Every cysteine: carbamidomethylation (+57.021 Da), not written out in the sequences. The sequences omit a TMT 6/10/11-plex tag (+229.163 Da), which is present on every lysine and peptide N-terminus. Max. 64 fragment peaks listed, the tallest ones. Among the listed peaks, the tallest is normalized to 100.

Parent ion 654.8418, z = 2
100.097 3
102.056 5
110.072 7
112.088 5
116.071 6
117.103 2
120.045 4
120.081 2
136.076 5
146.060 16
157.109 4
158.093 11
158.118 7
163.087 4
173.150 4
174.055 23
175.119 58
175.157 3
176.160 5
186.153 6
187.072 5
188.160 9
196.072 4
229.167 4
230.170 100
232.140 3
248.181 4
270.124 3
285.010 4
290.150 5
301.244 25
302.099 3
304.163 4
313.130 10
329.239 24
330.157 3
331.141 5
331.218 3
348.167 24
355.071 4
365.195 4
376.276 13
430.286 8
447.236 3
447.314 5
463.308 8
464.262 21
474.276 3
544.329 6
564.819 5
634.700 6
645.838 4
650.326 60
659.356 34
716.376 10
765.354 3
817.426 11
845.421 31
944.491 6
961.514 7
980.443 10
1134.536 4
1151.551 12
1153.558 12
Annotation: {"175.119": "y1 +R", "365.195": "y2 +W(kyn)", "464.262": "y3 +V", "650.326": "y5 +GE", "765.354": "y6 +D", "980.443": "y8 +TN", "329.239": "b1 +V", "430.286": "b2 +T", "544.329": "b3 +N", "659.356": "b4 +D", "716.376": "b5 +G", "845.421": "b6 +E", "944.491": "b7 +V", "157.109": "y1-H2O", "158.093": "y1-NH3", "348.167": "y2-NH3", "447.236": "y3-NH3", "301.244": "a1", "817.426": "a6", "645.838": "precursor-H2O²⁺", "187.072": "GE internal", "290.150": "VW(kyn) internal", "302.099": "DGE internal", "102.056": "Imm-E", "112.088": "Imm-R-NH3", "230.170": "whole tag"}
Top candidate: VTNDGEVW(kyn)R
ID confidence: 0.90
Could also be: nothing close
PTMs: oxidation to kynurenine on W8 | Mass error: +1.4 ppm | Share of listed intensity explained: 68% | Cleavages seen: 8 of 8 | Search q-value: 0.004 | Protein: Tetratricopeptide repeat protein 27 (Ttc27, Q8CD92) | Protein's organism: Mus musculus | Precursor neutral mass: 1307.669 Da

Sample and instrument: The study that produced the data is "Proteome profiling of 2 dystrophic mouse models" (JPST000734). The sample analysed here came from Mus musculus. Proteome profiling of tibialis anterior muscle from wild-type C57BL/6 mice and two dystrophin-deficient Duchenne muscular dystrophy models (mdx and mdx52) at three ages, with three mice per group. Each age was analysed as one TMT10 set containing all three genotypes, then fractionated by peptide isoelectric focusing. Sample conditions: strain: C57BL/6 background; material: tibialis anterior muscle; health: mixed: healthy and Duchenne muscular dystrophy models; multiplexed genotypes: wild type, mdx, mdx52 (3 mice each); fraction: IEF fraction 36. Digestion of the proteins employed trypsin. Run on Q Exactive, fragmented with HCD.